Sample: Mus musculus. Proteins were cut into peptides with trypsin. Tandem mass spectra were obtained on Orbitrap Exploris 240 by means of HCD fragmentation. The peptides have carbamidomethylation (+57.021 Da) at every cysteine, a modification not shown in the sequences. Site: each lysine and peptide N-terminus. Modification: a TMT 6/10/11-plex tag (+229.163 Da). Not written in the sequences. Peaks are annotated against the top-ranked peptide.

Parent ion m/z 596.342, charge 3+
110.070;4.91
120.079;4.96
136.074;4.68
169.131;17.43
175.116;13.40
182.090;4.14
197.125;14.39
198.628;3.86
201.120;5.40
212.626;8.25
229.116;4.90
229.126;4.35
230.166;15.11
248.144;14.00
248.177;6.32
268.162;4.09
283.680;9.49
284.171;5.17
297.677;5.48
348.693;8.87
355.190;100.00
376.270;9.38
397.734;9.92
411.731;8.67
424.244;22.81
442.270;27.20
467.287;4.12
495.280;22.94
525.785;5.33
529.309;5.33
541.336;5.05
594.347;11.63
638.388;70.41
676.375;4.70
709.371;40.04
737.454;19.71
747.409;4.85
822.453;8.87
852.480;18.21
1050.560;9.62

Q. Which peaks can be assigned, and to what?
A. 175.12 y1 +R; 442.27 y4 +PVA; 541.34 y5 +V; 638.39 y6 +P; 737.45 y7 +V; 852.48 y8 +D; 424.24 b2 +GH; 212.63 b2²⁺; 495.28 b3 +A; 248.14 b3²⁺; 594.35 b4 +V; 297.68 b4²⁺; 709.37 b5 +N[+0.9840]; 355.19 b5²⁺; 822.45 b6 +L; 411.73 b6²⁺; 1050.56 b8 +LD; 525.79 b8²⁺; 229.13 y2-NH3; 467.29 a3; 169.13 int(VP-CO); 197.13 int(VP); 201.12 int(N[+0.9840]L-CO); 229.12 int(N[+0.9840]L); 268.16 int(PVA); 110.07 immonium H; 230.17 cleaved tag

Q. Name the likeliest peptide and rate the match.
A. GHAVN[+0.9840]LLDVPVPVAR
Estimated confidence: 99%

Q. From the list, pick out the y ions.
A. y1, y4, y5, y6, y7 and y8.

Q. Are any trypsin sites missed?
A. There are none.

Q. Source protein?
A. Dynamin-1-like protein (Dnm1l, Q8K1M6), residues 620 to 634.